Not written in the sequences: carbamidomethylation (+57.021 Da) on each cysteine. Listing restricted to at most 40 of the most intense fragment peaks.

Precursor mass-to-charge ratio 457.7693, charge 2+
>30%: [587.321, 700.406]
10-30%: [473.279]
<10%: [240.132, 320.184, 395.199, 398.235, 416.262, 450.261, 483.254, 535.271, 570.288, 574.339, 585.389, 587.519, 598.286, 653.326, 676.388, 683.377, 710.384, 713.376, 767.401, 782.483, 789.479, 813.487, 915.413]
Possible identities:
  TLINGLQR | near certain
Modified residues: none
Chemical formula: C39H71N13O12
Theoretical neutral mass: 913.5345 Da
Matched intensity: 83%
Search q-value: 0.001
Protein match: glutamine--fructose-6-phosphate transaminase (isomerizing) (PDIGIT_LOCUS15211, A0A9W4UTY2)
Species: Periconia digitata
Measured neutral mass: 913.524 Da
Interpreted peaks:
y3+	416.262
y4+	473.279
y5+	587.321
y6+	700.406
y7+	813.487
y6-NH3+	683.377
int. LING	398.235

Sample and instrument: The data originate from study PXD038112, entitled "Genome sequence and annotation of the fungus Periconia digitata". Derived from Periconia digitata. Sample conditions: strain: Y3 (CNCM I-4278); material: mycelium. Enzymatic digestion was performed using trypsin. The mass spectrometer was timsTOF Pro.